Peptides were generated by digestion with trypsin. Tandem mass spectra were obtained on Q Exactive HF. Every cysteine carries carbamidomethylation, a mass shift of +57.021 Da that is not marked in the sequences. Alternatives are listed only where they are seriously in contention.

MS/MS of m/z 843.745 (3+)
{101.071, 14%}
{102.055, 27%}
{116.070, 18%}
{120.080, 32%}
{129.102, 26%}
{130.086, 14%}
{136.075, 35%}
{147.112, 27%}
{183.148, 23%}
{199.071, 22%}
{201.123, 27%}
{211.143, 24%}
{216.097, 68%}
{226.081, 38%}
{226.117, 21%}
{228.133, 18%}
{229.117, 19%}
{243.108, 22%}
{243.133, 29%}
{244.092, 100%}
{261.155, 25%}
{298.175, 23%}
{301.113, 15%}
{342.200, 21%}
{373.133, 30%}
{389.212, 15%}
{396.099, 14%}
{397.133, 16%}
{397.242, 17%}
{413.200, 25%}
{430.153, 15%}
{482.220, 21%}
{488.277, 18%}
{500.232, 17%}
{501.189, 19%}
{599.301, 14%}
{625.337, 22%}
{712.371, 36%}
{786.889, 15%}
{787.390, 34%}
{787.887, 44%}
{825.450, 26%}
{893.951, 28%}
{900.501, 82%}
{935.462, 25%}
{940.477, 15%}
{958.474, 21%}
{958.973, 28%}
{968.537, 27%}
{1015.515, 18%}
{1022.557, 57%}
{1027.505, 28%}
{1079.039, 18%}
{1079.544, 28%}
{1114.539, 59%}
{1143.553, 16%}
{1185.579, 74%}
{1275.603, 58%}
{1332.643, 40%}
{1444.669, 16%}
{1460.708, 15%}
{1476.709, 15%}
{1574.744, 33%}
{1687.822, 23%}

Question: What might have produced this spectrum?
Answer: NEEGALEVLNQFASSDLSHVQNK (secure)

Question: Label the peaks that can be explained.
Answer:
- b2, 244.09
- y11, 1185.58
- a2, 216.10
- y10, 1114.54
- y14++, 787.89
- y12, 1332.64
- b2-H2O, 226.08
- y6, 712.37
- y14, 1574.74
- F immonium, 120.08
- b3, 373.13
- int. LE, 243.13
- y17++ 13C, 958.97
- y9, 1027.51
- y20++ 13C, 1079.54
- y16++, 893.95
- y1, 147.11
- E immonium, 102.06
- int. LS, 201.12
- y7, 825.45
- y1-H2O, 129.10
- y2, 261.16
- y15, 1687.82
- int. NQ, 243.11
- y5, 625.34
- int. LEV, 342.20
- y17++, 958.47
- int. EV, 229.12
- b5, 501.19
- y20++, 1079.04
- int. LN, 228.13
- y4, 488.28
- y21++, 1143.55
- y3, 389.21
- y13, 1460.71
- b4, 430.15
- y8, 940.48
- Q immonium, 101.07
- y1-NH3, 130.09

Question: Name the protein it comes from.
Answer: Heterogeneous nuclear ribonucleoprotein R-like (LOC116302305, A0A6P8IKW7, Actinia tenebrosa), residues 55 to 77.

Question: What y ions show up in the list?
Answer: y1, y2, y3, y4, y5, y6, y7, y8, y9, y10, y11, y12, y13, y14, y15, y16, y17, y20 and y21.

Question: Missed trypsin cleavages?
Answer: No missed cleavages.

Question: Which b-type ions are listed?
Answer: b2, b3, b4 and b5.